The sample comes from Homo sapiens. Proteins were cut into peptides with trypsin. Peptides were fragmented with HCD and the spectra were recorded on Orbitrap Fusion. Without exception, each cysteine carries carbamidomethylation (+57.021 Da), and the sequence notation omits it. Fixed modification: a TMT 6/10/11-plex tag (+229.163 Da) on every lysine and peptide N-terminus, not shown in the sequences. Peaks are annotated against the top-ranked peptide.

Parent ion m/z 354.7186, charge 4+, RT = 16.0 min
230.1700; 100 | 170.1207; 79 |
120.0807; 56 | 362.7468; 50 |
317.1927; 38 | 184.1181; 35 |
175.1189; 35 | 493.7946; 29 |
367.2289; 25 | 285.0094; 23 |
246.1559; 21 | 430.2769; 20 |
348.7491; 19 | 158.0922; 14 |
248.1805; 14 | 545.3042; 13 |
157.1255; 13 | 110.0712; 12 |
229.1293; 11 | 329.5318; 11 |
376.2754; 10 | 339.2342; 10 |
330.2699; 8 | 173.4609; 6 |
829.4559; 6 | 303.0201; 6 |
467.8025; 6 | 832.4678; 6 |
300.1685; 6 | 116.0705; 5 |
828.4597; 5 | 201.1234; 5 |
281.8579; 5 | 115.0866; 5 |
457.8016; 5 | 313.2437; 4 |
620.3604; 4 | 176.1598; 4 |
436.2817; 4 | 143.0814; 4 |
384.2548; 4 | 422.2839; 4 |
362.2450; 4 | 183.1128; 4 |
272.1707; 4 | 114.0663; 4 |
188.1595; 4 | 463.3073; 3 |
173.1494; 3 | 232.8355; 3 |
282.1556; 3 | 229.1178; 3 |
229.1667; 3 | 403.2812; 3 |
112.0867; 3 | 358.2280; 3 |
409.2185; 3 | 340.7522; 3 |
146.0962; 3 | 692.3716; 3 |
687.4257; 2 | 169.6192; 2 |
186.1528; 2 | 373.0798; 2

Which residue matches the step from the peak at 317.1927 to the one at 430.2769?
A gap of 113.0842 fits leucine or isoleucine (L/I), residue mass 113.0841.

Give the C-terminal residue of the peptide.
R, that is, arginine.

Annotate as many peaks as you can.
mz,ion
175.12,y1+ +R
246.16,y2+ +A
317.19,y3+ +A
430.28,y4+ +L
545.30,y5+ +D
692.37,y6+ +F
367.23,b1+ +H
184.12,b1++
362.75,b2++ +K
436.28,b3++ +F
493.79,b4++ +D
329.53,b4+++
158.09,y1-NH3+
229.13,y2-NH3+
300.17,y3-NH3+
339.23,a1+
115.09,internal AA-CO
143.08,internal AA
201.12,internal DL-CO
229.12,internal DL
620.36,internal KFD
110.07,imm(H)
112.09,imm(R-NH3)
120.08,imm(F)
230.17,whole tag

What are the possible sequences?
1. HKFDLAAR, 99%

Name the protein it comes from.
Probable E3 ubiquitin-protein ligase HERC1 (HERC1, Q15751), residues 2880 to 2887.